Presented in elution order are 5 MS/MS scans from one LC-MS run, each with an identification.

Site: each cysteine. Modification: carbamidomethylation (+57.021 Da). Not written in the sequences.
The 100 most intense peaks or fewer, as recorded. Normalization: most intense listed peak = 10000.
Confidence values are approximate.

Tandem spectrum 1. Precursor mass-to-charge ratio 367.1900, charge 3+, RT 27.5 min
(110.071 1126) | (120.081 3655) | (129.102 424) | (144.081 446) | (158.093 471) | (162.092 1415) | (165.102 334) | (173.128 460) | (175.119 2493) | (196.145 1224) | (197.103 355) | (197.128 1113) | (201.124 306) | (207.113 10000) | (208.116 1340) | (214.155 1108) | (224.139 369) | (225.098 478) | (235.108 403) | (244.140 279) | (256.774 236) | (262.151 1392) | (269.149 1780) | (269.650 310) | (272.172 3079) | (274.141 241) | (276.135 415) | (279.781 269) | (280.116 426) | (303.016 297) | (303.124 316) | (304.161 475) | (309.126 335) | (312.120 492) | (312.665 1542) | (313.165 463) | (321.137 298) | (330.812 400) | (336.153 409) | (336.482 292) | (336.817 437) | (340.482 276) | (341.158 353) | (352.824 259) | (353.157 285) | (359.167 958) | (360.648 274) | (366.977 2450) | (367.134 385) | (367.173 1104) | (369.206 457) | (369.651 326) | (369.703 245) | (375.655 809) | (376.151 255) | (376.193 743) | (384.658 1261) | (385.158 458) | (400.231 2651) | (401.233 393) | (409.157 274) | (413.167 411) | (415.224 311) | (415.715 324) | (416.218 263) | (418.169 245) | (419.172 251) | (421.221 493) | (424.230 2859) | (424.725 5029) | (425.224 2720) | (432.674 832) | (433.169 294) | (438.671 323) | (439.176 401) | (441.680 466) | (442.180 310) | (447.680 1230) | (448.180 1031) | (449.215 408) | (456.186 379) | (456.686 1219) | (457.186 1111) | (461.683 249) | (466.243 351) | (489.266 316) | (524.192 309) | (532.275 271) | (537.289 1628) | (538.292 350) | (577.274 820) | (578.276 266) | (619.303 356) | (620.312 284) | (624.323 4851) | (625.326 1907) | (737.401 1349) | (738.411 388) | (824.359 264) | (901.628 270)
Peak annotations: y1 +R (175.119) | y2 +P (272.172) | y3 +Q (400.231) | y4 +H (537.289) | y4(2+) (269.149) | y5 +S (624.323) | y5(2+) (312.665) | y6 +L (737.401) | y6(2+) (369.206) | b2 +SF (235.108) | y1-17 (158.093) | y7-18(2+) (424.230) | y7-17(2+) (424.725) | a2 (207.113) | int LS-28 (173.128) | int SH-28 (197.103) | int LS (201.124) | int SH (225.098) | int FQ (276.135) | int SHQ (353.157) | int QLSH (466.243) | imm(H) (110.071) | imm(F) (120.081) | a2 13C (208.116) | y4(2+) 13C (269.650) | y5(2+) 13C (313.165) | y3 13C (401.233) | y7-17(2+) 13C (425.224) | y4 13C (538.292) | y5 13C (625.326) | y6 13C (738.411)
Candidate: SFQLSHQPR
Est. probability: 0.90
Alternatives: none

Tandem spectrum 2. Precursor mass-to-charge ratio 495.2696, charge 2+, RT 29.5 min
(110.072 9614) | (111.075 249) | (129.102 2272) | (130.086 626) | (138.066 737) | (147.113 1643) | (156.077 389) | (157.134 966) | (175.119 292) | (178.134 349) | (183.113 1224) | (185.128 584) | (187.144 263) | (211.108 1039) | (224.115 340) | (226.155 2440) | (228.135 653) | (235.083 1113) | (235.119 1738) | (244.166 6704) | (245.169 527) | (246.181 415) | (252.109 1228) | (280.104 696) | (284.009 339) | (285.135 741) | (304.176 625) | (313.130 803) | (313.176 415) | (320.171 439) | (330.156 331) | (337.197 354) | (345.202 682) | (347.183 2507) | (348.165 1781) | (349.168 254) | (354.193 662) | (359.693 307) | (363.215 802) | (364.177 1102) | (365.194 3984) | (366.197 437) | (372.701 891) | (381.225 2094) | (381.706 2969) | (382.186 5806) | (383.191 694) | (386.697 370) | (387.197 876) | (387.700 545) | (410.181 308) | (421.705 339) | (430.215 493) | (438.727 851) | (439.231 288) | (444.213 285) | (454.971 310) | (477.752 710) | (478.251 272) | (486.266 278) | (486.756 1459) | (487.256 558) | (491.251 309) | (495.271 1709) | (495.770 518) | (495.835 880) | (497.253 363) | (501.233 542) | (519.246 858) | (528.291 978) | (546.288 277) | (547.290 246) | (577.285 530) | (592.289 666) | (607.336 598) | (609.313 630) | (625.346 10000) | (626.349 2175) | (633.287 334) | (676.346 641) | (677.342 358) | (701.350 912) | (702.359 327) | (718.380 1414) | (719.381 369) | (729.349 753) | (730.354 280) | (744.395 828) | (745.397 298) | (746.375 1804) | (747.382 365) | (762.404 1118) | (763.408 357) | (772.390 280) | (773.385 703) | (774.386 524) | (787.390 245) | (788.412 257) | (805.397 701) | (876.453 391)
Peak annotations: y1 +K (147.113) | y2 +P (244.166) | y3 +H (381.225) | y4 +F (528.291) | y5 +P (625.346) | y5(2+) (313.176) | y6 +H (762.404) | y6(2+) (381.706) | y7 +N (876.453) | y7(2+) (438.727) | b2 +LN (228.135) | b3 +H (365.194) | b5 +PF (609.313) | b6 +H (746.375) | y1-18 (129.102) | y1-17 (130.086) | y2-18 (226.155) | y3-18 (363.215) | y7-17(2+) (430.215) | b2-17 (211.108) | b3-18 (347.183) | b3-17 (348.165) | b5-17 (592.289) | b6-17 (729.349) | a3 (337.197) | a6 (718.380) | p-18(2+) (486.266) | p-17(2+) (486.756) | p(2+) (495.271) | int NH-28 (224.115) | int HP (235.119) | int NH (252.109) | int FH (285.135) | int HPF (382.186) | int HPFH (519.246) | imm(H) (110.072) | imm(H) 13C (111.075) | y2 13C (245.169) | b3-17 13C (349.168) | b3 13C (366.197) | int HPF 13C (383.191) | y7(2+) 13C (439.231) | p-17(2+) 13C (487.256) | p(2+) 13C (495.770) | y5 13C (626.349) | a6 13C (719.381) | b6-17 13C (730.354) | b6 13C (747.382) | y6 13C (763.408)
Candidate: LNHPFHPK
Est. probability: 0.99
Alternatives: none

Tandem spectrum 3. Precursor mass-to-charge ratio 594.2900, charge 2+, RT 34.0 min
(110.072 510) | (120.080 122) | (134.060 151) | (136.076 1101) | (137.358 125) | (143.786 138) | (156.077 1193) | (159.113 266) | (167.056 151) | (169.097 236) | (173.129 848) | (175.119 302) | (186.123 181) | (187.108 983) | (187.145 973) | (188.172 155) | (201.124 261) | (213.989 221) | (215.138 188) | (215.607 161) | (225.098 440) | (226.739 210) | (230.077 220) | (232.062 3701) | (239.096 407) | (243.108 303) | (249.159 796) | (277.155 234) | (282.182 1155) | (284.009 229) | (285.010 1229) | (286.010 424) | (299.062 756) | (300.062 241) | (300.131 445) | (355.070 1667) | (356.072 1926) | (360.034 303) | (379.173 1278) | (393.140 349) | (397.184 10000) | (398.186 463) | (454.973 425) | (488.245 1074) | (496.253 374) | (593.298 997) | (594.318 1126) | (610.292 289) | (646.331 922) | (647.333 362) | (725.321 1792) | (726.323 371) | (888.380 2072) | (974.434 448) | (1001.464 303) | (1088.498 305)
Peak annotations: y1 +H (156.077) | y2 +S (243.108) | y3 +G (300.131) | y4 +P (397.184) | y5 +V (496.253) | y6 +N (610.292) | y7 +D (725.321) | y8 +Y (888.380) | y9 +I (1001.464) | y10 +S (1088.498) | b2 +VS (187.108) | y2-18 (225.098) | y4-18 (379.173) | b2-18 (169.097) | b3-18 (282.182) | a2 (159.113) | int SI-28 (173.129) | int SI (201.124) | int DN (230.077) | int IY-28 (249.159) | int IY (277.155) | int YDN (393.140) | imm(H) (110.072) | imm(Y) (136.076) | y4 13C (398.186) | y7 13C (726.323)
Candidate: VSIYDNVPGSH
Est. probability: 0.99
Alternatives: none

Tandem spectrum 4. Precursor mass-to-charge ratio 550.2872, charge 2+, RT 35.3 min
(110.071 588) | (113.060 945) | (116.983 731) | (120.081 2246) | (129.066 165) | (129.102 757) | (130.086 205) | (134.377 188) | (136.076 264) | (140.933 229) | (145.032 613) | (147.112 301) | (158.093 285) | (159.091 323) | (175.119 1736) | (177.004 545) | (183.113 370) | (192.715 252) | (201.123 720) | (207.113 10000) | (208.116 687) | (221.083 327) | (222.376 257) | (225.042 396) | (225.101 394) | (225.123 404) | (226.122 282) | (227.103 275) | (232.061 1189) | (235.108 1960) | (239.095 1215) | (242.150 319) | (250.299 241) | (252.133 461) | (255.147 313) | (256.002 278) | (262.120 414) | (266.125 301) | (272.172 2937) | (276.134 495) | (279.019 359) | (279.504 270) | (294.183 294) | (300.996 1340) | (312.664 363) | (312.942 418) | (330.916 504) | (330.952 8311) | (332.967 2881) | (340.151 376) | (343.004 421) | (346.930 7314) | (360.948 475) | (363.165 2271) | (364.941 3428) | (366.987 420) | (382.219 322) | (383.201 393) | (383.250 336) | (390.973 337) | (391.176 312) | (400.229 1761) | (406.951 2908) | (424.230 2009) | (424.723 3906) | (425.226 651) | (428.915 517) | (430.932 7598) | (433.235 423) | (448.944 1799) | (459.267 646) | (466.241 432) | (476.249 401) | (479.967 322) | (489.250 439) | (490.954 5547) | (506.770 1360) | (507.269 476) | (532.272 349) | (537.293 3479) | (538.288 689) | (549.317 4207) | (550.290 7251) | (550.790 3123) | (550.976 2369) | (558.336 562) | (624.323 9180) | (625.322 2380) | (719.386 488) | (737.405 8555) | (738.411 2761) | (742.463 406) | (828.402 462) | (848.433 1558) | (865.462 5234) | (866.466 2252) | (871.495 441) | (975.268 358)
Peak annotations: y1 +R (175.119) | y2 +P (272.172) | y3 +Q (400.229) | y4 +H (537.293) | y5 +S (624.323) | y5(2+) (312.664) | y6 +L (737.405) | y7 +Q (865.462) | y7(2+) (433.235) | y8(2+) +F (506.770) | b2 +SF (235.108) | b3 +Q (363.165) | b4 +L (476.249) | b7 +SHQ (828.402) | y1-17 (158.093) | y2-17 (255.147) | y3-18 (382.219) | y3-17 (383.201) | y7-17 (848.433) | y7-18(2+) (424.230) | y7-17(2+) (424.723) | a2 (207.113) | int LS-18 (183.113) | int LS (201.123) | int QL (242.150) | int HQ (266.125) | int FQ (276.134) | int QLSH (466.241) | imm(H) (110.071) | imm(F) (120.081) | a2 13C (208.116) | y7-17(2+) 13C (425.226) | y8(2+) 13C (507.269) | y5 13C (625.322) | y6 13C (738.411) | y7 13C (866.466)
Candidate: SFQLSHQPR
Est. probability: 0.99
Alternatives: none

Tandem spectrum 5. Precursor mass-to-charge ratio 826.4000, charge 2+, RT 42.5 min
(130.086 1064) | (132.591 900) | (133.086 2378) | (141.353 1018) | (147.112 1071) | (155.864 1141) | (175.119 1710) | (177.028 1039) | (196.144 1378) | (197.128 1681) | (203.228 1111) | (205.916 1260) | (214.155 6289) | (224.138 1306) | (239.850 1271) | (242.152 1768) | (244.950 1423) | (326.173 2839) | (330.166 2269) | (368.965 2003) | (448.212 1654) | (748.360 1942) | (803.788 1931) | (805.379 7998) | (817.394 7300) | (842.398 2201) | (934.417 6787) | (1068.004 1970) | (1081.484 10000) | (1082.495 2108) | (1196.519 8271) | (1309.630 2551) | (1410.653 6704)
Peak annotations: y1 +R (175.119) | y4 +SEG (448.212) | y7 +NSV (748.360) | y8 +G (805.379) | y9 +E (934.417) | y10 +F (1081.484) | y11 +D (1196.519) | y13 +TL (1410.653) | b2 +QI (242.152) | b2-18 (224.138) | b3-17 (326.173) | a2 (214.155) | p-18(2+) (817.394) | int TLD (330.166) | y10 13C (1082.495)
Candidate: QITLDFEGNSVSEGR
Est. probability: 0.99
Alternatives: none

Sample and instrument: Species: Homo sapiens. The fragmentation method was HCD.